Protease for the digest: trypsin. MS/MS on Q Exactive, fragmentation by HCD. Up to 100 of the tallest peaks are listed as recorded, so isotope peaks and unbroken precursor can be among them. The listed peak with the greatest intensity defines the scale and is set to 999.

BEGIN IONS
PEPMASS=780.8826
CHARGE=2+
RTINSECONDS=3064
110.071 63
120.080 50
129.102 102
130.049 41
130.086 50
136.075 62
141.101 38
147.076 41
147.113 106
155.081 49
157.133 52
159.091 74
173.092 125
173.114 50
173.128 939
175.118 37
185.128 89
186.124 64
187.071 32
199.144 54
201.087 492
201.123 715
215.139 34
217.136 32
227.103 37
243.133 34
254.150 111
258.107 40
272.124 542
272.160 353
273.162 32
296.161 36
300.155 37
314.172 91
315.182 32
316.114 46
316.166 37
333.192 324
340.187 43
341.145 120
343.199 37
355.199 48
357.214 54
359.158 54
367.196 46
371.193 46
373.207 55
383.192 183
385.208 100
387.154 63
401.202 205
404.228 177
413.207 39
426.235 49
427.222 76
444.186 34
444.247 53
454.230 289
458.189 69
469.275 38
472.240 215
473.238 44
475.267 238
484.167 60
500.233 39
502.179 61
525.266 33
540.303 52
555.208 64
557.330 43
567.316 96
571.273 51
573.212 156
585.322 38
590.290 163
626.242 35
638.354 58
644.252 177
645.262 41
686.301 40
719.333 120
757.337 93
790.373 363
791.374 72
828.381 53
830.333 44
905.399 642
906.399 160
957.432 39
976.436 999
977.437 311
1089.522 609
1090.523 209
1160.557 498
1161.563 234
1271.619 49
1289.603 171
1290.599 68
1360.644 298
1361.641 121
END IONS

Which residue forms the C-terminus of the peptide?
It is lysine (K).

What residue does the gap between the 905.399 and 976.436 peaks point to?
The spacing of 71.037 matches alanine (A), whose residue mass is 71.037.

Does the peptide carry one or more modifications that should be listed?
Modifications to report: none.

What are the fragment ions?
147.11 (y1), 333.19 (y2), 404.23 (y3), 475.27 (y4), 590.29 (y5), 719.33 (y6), 790.37 (y7), 905.40 (y8), 976.44 (y9), 1089.52 (y10), 1160.56 (y11), 1289.60 (y12), 1360.64 (y13), 201.12 (b2), 272.16 (b3), 401.20 (b4), 472.24 (b5), 585.32 (b6), 129.10 (y1-H2O), 130.09 (y1-NH3), 315.18 (y2-H2O), 316.17 (y2-NH3), 254.15 (b3-H2O), 383.19 (b4-H2O), 454.23 (b5-H2O), 567.32 (b6-H2O), 638.35 (b7-H2O), 173.13 (a2), 373.21 (a4), 444.25 (a5), 557.33 (a6), 157.13 (IA-CO internal), 173.09 (AE-CO internal), 185.13 (IA internal), 187.07 (AD internal), 201.09 (AE internal), 258.11 (ADA internal), 272.12 (AEA internal), 296.16 (IAE-H2O internal), 300.16 (LAD internal), 314.17 (IAE internal), 316.11 (DAE internal), 371.19 (ALAD internal), 385.21 (IAEA internal), 387.15 (ADAE internal), 444.19 (DAAW internal), 159.09 (imm W), 273.16 (b3 isotope), 791.37 (y7 isotope), 906.40 (y8 isotope), 977.44 (y9 isotope), 1090.52 (y10 isotope), 1161.56 (y11 isotope), 1290.60 (y12 isotope), 1361.64 (y13 isotope)

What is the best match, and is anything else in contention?
SIAEALADAEDAAWK
P(correct): 99%

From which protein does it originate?
phosphoenolpyruvate--glycerone phosphotransferase (dhaL, E6MJW9, Pseudoramibacter alactolyticus), residues 161 to 175.

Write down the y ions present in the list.
y1, y2, y3, y4, y5, y6, y7, y8, y9, y10, y11, y12 and y13.

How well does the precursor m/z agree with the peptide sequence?
Theoretical m/z 780.8807; mass error +2.5 ppm.